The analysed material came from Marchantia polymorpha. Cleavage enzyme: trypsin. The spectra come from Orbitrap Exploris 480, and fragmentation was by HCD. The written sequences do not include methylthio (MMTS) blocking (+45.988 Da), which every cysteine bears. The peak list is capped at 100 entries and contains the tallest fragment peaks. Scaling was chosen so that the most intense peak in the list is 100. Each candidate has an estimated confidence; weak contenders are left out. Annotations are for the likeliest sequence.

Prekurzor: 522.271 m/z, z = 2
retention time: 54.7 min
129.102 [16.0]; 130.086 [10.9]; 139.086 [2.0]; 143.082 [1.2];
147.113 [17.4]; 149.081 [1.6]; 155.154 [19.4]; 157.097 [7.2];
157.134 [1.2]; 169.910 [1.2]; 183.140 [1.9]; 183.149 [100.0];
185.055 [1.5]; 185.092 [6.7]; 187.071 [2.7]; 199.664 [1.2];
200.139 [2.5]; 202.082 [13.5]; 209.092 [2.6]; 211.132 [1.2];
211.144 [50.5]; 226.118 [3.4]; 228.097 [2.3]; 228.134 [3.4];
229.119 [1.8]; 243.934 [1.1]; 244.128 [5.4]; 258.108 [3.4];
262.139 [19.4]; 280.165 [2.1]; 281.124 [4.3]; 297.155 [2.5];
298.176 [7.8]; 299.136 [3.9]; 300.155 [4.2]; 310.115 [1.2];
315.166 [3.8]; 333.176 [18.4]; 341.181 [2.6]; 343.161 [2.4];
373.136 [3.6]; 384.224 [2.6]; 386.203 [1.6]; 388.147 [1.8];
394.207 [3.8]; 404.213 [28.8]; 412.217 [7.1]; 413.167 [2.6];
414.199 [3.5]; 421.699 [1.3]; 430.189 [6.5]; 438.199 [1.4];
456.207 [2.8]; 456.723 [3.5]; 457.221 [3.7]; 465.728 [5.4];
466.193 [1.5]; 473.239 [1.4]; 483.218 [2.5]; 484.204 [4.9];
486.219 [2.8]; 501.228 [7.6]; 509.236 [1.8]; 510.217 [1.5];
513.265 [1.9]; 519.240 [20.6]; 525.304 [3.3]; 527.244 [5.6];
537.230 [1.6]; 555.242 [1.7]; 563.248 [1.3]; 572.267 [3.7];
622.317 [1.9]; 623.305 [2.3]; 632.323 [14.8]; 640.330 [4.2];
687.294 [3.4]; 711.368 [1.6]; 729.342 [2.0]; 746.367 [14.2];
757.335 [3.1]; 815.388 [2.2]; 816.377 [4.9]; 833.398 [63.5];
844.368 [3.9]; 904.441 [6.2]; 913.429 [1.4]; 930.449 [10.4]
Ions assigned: 129.10 (y1-H2O), 130.09 (y1-NH3), 143.08 (internal AA), 147.11 (y1), 183.15 (a2), 187.07 (internal DA), 200.14 (internal NL-CO), 202.08 (internal SN), 211.14 (b2), 228.13 (internal NL), 229.12 (internal LD), 244.13 (y2-H2O), 258.11 (internal DAA), 262.14 (y2), 280.17 (b3-H2O), 298.18 (b3), 300.16 (internal LDA), 315.17 (y3-H2O), 333.18 (y3), 343.16 (internal NLD), 373.14 (internal DAAD), 384.22 (a4), 386.20 (y4-H2O), 394.21 (b4-H2O), 404.21 (y4), 412.22 (b4), 414.20 (internal NLDA), 430.19 (internal SNLD), 501.23 (y5-H2O), 513.27 (prec-H2O++), 519.24 (y5), 525.30 (b5), 622.32 (b6-H2O), 623.31 (b6-NH3), 632.32 (y6), 640.33 (b6), 711.37 (b7), 729.34 (y7-NH3), 746.37 (y7), 815.39 (y8-H2O), 816.38 (y8-NH3), 833.40 (y8), 904.44 (y9)
Shortlist:
* [Delta:H(2)C(2)]-IASNLDAADK	50%
Observed mass: 1042.527 Da